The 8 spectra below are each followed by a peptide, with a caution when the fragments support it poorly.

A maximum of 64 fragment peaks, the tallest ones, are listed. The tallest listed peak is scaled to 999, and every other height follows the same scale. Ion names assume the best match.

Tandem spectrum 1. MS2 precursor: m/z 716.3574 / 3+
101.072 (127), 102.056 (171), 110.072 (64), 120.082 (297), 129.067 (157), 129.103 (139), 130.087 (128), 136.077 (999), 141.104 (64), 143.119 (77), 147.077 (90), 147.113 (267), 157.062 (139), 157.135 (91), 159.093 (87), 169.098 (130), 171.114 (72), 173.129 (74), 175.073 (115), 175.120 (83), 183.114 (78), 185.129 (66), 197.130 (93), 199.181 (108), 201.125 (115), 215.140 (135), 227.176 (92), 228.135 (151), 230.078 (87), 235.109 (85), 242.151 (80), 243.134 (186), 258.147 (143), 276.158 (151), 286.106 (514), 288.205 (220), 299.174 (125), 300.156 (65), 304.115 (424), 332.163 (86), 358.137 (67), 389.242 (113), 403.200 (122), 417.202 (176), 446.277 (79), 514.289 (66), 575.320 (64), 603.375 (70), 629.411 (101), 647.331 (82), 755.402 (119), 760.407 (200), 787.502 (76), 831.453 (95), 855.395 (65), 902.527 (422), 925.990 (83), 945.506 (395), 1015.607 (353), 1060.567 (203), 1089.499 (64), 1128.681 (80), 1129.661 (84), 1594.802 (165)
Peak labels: y(1) at 147.113 | y(2) at 276.158 | y(3) at 389.242 | y(5) at 647.331 | y(6) at 760.407 | y(7) at 831.453 | y(8) at 945.506 | b(2) at 129.067 | b(4) at 358.137 | b(9) at 855.395 | b(11) at 1089.499 | y(1)-H2O at 129.103 | y(1)-NH3 at 130.087 | y(2)-H2O at 258.147 | a(2) at 101.072 | internal ALN at 299.174 | internal PAY at 332.163 | internal PAYA at 403.200 | immonium E at 102.056 | immonium Y at 136.077
Top candidate: GANDDITPAYALNALEQ(deam)IEK
Estimated confidence: very strong, 98%
Theoretical neutral mass: 2146.0430 Da; Protein's organism: Bacillus subtilis

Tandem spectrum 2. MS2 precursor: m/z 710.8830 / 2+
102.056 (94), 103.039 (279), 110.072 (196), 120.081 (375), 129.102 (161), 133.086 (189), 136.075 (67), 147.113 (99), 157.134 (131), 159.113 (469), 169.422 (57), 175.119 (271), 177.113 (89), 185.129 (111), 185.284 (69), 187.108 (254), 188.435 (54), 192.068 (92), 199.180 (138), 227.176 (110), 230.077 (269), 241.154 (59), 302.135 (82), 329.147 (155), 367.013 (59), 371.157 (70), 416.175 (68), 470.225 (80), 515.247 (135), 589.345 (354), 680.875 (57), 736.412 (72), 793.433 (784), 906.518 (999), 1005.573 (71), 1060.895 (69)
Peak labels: y(1) at 175.119 | y(5) at 589.345 | y(6) at 736.412 | y(7) at 793.433 | y(8) at 906.518 | b(2) at 187.108 | b(3) at 302.135 | b(4) at 416.175 | b(5) at 515.247 | a(2) at 159.113 | internal N(deam)N at 230.077 | internal VN(deam)N at 329.147 | immonium F at 120.081
Top candidate: SVN(deam)NVLGFPGIFR
Estimated confidence: strong, 95%
Theoretical neutral mass: 1419.7510 Da; Protein's organism: Bacillus subtilis

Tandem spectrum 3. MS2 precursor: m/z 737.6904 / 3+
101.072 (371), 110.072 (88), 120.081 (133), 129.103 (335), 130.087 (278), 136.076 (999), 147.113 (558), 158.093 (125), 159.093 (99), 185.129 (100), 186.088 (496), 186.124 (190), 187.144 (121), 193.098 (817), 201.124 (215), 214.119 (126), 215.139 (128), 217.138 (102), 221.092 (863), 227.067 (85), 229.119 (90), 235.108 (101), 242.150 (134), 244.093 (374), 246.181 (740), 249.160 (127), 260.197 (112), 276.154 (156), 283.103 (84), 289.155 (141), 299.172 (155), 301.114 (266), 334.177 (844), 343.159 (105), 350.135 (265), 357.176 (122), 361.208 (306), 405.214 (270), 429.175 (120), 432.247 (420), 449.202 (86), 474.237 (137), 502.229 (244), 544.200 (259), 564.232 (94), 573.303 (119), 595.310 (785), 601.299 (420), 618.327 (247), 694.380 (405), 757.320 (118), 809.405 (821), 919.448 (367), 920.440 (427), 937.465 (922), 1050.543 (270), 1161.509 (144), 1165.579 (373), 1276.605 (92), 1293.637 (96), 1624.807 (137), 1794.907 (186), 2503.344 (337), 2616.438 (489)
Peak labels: y(1) at 147.113 | y(2) at 246.181 | y(3) at 361.208 | y(4) at 432.247 | y(5) at 595.310 | y(6) at 694.380 | y(7) at 809.405 | y(8) at 937.465 | y(9) at 1050.543 | y(10) at 1165.579 | y(11) at 1293.637 | b(2) at 221.092 | b(3) at 334.177 | b(4) at 405.214 | b(6) at 618.327 | b(11) at 1161.509 | y(1)-H2O at 129.103 | y(1)-NH3 at 130.087 | y(5)-H2O++ at 289.155 | y(8)-H2O at 919.448 | y(8)-NH3 at 920.440 | y(11)-NH3 at 1276.605 | b(5)-NH3 at 502.229 | b(6)-NH3 at 601.299 | a(2) at 193.098 | internal AN-CO at 158.093 | internal LA at 185.129 | internal AN at 186.088 | internal NV-CO at 186.124 | internal DI-CO at 201.124 | internal NV at 214.119 | internal DI at 229.119 | internal YA at 235.108 | internal IQ at 242.150 | internal QD at 244.093 | internal LAN at 299.172 | internal N(deam)GQ at 301.114 | internal QDV at 343.159 | internal YAD at 350.135 | internal QDI at 357.176 | internal N(deam)GQQ at 429.175 | internal DVYA at 449.202 | immonium Q at 101.072 | immonium Y at 136.076
Top candidate: GYLANVN(deam)GQQDIQDVYADVK
Estimated confidence: strong, 90%
Other candidates: GYLANVNGQ(deam)QDIQDVYADVK [very weak, 5%]
Too few site-determining ions to place the modification firmly.
Theoretical neutral mass: 2210.0491 Da; Protein's organism: Bacillus subtilis

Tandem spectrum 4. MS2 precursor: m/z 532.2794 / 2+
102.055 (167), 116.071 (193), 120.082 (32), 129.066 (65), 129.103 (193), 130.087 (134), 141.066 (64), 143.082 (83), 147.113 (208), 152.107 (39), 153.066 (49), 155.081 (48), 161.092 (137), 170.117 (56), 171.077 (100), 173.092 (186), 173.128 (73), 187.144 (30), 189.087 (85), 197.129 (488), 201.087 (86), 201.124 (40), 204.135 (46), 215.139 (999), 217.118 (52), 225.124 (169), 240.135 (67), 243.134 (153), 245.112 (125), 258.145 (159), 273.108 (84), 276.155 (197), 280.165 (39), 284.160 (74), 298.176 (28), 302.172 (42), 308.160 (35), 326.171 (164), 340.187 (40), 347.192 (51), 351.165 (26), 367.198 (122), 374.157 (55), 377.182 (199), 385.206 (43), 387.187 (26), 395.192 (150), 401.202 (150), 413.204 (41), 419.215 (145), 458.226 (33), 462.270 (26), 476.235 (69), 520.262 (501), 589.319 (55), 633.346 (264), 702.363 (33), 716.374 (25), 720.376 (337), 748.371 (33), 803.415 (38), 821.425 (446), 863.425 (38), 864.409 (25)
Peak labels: y(1) at 147.113 | y(2) at 276.155 | y(3) at 419.215 | y(4) at 520.262 | y(5) at 633.346 | y(6) at 720.376 | y(7) at 821.425 | b(2) at 243.134 | y(1)-H2O at 129.103 | y(1)-NH3 at 130.087 | y(2)-H2O at 258.145 | y(3)-H2O at 401.202 | y(6)-H2O at 702.363 | y(7)-H2O at 803.415 | b(2)-H2O at 225.124 | b(3)-H2O at 326.171 | b(4)-H2O at 413.204 | a(1) at 102.055 | a(2) at 215.139 | internal TS-CO at 161.092 | internal TS-H2O at 171.077 | internal SL-CO at 173.128 | internal TS at 189.087 | internal SL at 201.124 | internal TE(me)-CO at 217.118 | internal TE(me) at 245.112 | internal E(me)E at 273.108 | internal LTS-H2O at 284.160 | internal LTS at 302.172 | internal TE(me)E at 374.157
Top candidate: ELTSLTE(me)EK
Estimated confidence: strong, 90%
Theoretical neutral mass: 1062.5445 Da; Protein's organism: Bacillus subtilis

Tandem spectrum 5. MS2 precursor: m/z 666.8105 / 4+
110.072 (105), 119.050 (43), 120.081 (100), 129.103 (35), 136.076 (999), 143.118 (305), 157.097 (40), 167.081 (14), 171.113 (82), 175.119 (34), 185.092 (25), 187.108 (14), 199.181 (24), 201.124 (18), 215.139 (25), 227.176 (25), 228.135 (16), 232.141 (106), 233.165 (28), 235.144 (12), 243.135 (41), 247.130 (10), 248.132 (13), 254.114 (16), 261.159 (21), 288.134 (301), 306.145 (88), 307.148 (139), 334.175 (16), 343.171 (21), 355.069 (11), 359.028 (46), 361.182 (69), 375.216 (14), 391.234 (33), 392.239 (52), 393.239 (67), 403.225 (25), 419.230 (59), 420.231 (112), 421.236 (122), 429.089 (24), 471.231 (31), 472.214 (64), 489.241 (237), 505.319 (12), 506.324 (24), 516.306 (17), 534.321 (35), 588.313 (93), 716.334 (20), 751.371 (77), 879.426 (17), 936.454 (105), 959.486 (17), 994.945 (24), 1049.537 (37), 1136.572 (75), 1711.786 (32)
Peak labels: y(1) at 175.119 | y(2) at 232.141 | y(3) at 361.182 | y(4) at 489.241 | y(5) at 588.313 | y(6) at 751.371 | y(7) at 879.426 | y(8) at 936.454 | y(9) at 1049.537 | y(10) at 1136.572 | y(15) at 1711.786 | y(17)++ at 994.945 | y(19)+++ at 716.334 | b(2) at 171.113 | b(3) at 334.175 | y(3)-H2O at 343.171 | y(4)-H2O at 471.231 | y(4)-NH3 at 472.214 | a(2) at 143.118 | internal PS-CO at 157.097 | internal PS-H2O at 167.081 | internal PS at 185.092 | internal SL at 201.124 | internal VQ at 228.135 | immonium H at 110.072 | immonium Y at 136.076
Top candidate: GIYPSSANYSTDLHSLGQYVQEGR with a sodium ion in place of a proton (+21.982 Da) (unlocalised)
Estimated confidence: strong, 90%
Protein's organism: Bacillus subtilis

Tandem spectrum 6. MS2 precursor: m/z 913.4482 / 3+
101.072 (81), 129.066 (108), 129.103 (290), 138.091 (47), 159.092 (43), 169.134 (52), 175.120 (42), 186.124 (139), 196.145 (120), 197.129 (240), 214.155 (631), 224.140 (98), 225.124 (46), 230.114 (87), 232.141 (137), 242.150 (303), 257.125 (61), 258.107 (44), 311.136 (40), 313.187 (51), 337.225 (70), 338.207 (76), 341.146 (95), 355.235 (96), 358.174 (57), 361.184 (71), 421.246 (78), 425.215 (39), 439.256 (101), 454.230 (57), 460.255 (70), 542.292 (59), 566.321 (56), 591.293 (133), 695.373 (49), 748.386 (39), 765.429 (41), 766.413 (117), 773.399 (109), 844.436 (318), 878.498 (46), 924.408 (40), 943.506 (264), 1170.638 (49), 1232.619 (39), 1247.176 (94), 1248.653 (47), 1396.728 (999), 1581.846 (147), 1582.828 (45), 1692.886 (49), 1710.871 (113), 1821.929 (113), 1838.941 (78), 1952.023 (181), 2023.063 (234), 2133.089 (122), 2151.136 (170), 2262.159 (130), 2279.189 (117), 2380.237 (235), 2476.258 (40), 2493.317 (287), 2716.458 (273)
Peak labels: y(9) at 924.408 | b(6) at 748.386 | b(11) at 1232.619 | y(1)-H2O at 129.103 | y(2)-H2O at 186.124 | b(7)-NH3 at 844.436 | immonium Q at 101.072 | immonium W at 159.092
Top candidate: RFPE(me)GFLWGGAVAANQVEGAYNEGGK
Estimated confidence: very weak, 20%
Other candidates: R(me)FPEGFLWGGAVAANQVEGAYNEGGK [very weak, 20%]
Too few site-determining ions to place the modification firmly.

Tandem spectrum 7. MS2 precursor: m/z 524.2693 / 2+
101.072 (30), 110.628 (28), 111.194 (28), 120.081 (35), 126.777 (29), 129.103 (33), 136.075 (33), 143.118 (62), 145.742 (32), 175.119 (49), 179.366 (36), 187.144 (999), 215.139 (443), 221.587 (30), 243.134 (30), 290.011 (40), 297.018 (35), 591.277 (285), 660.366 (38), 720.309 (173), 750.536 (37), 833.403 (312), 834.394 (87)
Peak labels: y(1) at 175.119 | y(5) at 591.277 | y(6) at 720.309 | y(7) at 833.403 | b(2) at 215.139 | a(2) at 187.144 | internal LE at 243.134
Top candidate: TLLEGE(me)ESR
Estimated confidence: weak, 45%
Other candidates: TLLEGEE(me)SR [weak, 45%]
Too few site-determining ions to place the modification firmly.
Protein's organism: Homo sapiens

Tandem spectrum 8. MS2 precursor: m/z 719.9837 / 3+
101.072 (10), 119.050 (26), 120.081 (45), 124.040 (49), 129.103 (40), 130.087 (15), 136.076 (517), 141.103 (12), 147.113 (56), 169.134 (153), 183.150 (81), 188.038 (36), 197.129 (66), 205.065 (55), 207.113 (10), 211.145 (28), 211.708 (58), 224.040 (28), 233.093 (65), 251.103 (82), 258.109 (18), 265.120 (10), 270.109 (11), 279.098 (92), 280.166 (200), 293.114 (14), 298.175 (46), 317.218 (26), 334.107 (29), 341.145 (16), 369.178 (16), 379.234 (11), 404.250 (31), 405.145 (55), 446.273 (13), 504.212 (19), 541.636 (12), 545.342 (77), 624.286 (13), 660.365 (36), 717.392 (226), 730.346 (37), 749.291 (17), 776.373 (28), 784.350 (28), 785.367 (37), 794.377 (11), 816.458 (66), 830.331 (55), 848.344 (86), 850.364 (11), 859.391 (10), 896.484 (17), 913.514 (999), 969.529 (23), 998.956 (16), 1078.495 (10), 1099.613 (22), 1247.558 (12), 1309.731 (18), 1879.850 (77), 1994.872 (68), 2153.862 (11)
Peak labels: none
Top candidate: no confident match

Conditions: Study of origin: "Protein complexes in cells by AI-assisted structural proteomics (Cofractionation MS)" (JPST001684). The sample was obtained from Bacillus subtilis subsp. subtilis str. 168. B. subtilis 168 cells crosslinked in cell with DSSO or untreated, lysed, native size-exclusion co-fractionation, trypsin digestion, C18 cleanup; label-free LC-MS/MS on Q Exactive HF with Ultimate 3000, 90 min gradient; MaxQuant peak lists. Proteolysis: trypsin.